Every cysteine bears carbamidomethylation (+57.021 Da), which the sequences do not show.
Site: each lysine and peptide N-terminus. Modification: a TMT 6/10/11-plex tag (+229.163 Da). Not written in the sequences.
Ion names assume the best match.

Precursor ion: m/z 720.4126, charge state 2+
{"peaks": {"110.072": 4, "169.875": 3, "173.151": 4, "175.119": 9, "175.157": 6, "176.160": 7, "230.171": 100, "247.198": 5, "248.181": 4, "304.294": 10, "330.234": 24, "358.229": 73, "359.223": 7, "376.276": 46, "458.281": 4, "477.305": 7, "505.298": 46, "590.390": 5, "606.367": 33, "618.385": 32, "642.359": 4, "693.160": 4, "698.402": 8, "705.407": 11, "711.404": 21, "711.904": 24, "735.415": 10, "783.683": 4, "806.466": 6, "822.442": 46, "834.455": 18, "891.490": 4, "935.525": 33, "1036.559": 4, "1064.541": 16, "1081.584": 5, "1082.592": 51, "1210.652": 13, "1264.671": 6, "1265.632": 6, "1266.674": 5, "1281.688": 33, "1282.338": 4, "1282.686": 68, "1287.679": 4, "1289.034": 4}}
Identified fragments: y1+ 376.28; y3+ 606.37; y4+ 735.42; y5+ 822.44; y6+ 935.53; y7+ 1082.59; b1+ 358.23; b2+ 505.30; b3+ 618.39; b4+ 705.41; b5+ 834.46; b7+ 1064.54; a1+ 330.23; a2+ 477.31; a3+ 590.39; a5+ 806.47; prec-H2O++ 711.40; prec-NH3++ 711.90; intact tag 230.17
Peptide call: QFLSETEK - 99%
Modifications: only the fixed ones | Monoisotopic mass: 1438.8073 Da | Error: +2.3 ppm | Intensity explained: 72% | Bond coverage: 6 of 7 | Protein: Ubiquitin carboxyl-terminal hydrolase isozyme L1 (Uchl1, Q00981) | Location: 116-123 | Protein's organism: Rattus norvegicus | Observed mass: 1438.811 Da | Order not shown by the fragments: T6-E7

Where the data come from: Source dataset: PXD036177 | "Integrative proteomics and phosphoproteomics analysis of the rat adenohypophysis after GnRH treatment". The sample comes from Rattus norvegicus. Sample details: material: adenohypophysis; multiplexed conditions: negative control and GnRH (gonadorelin) treated. Protease: trypsin. Instrument: Q Exactive HF; fragmentation: HCD.